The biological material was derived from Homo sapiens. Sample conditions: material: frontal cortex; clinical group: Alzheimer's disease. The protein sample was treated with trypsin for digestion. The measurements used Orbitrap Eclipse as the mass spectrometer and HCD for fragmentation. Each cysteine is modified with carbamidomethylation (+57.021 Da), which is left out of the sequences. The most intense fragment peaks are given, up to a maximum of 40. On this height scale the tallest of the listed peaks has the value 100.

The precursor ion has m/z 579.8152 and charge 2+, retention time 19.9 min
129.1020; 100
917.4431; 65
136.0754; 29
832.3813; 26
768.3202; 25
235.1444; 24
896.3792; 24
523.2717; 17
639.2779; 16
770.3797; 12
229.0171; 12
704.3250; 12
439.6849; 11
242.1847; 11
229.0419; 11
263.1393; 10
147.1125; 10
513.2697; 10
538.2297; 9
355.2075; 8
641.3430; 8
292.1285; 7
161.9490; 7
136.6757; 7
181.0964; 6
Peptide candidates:
#1 LKFEQGTHAK, 0.99
Formula: C52H83N15O15
Mass error: -3.0 ppm
Matched intensity: 50%
From protein: Ankyrin-3 (ANK3, Q12955)
Position in protein: 2720-2729
Precursor neutral mass: 1157.616 Da
Order not shown by the fragments: G6-T7, H8-A9
Peak identities:
129.1020; 100 (y1-H2O)
917.4431; 65 (y8)
136.0754; 29 (n/a)
832.3813; 26 (n/a)
768.3202; 25 (n/a)
235.1444; 24 (n/a)
896.3792; 24 (n/a)
523.2717; 17 (y9²⁺)
639.2779; 16 (n/a)
770.3797; 12 (y7)
229.0171; 12 (n/a)
704.3250; 12 (n/a)
439.6849; 11 (n/a)
242.1847; 11 (b2)
229.0419; 11 (n/a)
263.1393; 10 (n/a)
147.1125; 10 (y1)
513.2697; 10 (y5)
538.2297; 9 (n/a)
355.2075; 8 (y3)
641.3430; 8 (y6)
292.1285; 7 (n/a)
161.9490; 7 (n/a)
136.6757; 7 (n/a)
181.0964; 6 (n/a)